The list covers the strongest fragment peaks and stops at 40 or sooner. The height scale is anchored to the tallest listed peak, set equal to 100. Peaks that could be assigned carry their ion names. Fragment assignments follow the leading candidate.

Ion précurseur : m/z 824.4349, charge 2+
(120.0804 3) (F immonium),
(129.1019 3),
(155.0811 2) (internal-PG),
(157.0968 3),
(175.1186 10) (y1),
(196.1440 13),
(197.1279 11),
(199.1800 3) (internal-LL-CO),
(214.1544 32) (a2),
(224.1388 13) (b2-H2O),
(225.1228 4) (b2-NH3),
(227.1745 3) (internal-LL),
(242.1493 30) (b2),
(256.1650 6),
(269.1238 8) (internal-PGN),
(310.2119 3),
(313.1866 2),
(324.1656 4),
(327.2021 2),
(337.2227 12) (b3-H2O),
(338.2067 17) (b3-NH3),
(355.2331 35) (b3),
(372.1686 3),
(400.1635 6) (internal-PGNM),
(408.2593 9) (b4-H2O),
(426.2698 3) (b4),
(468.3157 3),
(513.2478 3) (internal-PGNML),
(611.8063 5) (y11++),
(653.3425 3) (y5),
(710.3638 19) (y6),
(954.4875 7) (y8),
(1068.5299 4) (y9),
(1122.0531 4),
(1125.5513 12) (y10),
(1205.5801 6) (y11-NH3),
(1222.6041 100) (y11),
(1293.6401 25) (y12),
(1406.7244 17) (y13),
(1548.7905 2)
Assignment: QLLAPGNMLGSFMIR
Certainty: high
Close rivals: none close
Chemical formula: C73H122N20O19S2
Monoisotopic mass: 1646.8637 Da
Intensity explained: 87%
Backbone bonds with an ion: 9 of 14
Protein: Tyrosine-protein kinase HCK (HCK, P08631)
Protein's organism: Homo sapiens
Neutral mass: 1646.855 Da
Residues the ladder does not order: Q1-L2, M8-L9, S11-I14

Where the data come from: The specimen is from Homo sapiens. Sample details: clinical group: histologically normal; time: adult; material: monocytes; extract: basic reversed-phase peptide fractionation; method: basic reversed-phase fractionation, LTQ Orbitrap Elite; fraction: 06. Proteolysis was carried out with trypsin. The peptide ions were fragmented by HCD.